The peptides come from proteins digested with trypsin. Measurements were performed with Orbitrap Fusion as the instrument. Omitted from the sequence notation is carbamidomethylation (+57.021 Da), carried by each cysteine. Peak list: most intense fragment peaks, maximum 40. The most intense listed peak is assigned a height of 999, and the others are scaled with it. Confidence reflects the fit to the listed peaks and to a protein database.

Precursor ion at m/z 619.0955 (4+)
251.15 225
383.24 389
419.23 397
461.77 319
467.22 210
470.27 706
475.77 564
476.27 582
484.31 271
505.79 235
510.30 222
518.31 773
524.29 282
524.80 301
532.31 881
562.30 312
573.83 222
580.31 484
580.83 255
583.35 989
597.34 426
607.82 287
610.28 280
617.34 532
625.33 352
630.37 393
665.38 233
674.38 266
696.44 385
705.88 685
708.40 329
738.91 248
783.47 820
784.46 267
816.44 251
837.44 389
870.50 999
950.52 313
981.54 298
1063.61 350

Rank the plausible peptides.
HLDTLKELIPVSEQSSLLSHVK, secure

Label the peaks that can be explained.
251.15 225 b2
383.24 389 y3
419.23 397 b7²⁺
461.77 319 unassigned
467.22 210 b4
470.27 706 y4
475.77 564 b8²⁺
476.27 582 b8²⁺ M+1
484.31 271 LKEL internal
505.79 235 unassigned
510.30 222 unassigned
518.31 773 unassigned
524.29 282 unassigned
524.80 301 unassigned
532.31 881 b9²⁺
562.30 312 b5-H2O
573.83 222 unassigned
580.31 484 b5
580.83 255 b10²⁺
583.35 989 y5
597.34 426 unassigned
607.82 287 y11²⁺
610.28 280 unassigned
617.34 532 unassigned
625.33 352 unassigned
630.37 393 b11²⁺
665.38 233 b12-NH3²⁺
674.38 266 unassigned
696.44 385 y6
705.88 685 y13²⁺
708.40 329 b6
738.91 248 unassigned
783.47 820 y7
784.46 267 unassigned
816.44 251 unassigned
837.44 389 b7
870.50 999 y8
950.52 313 b8
981.54 298 y9-NH3
1063.61 350 b9

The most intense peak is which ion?
The m/z 870.50 peak is y8, meaning the last 8 residues (SSLLSHVK), charge 1+.

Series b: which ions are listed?
b2, b4, b5, b6, b7, b8, b9, b10 and b11.

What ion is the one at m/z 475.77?
That's b8²⁺ at m/z 475.77, in other words the first 8 residues (HLDTLKEL), charge 2+.

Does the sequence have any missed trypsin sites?
No cut occurred after K6, so the count is 1.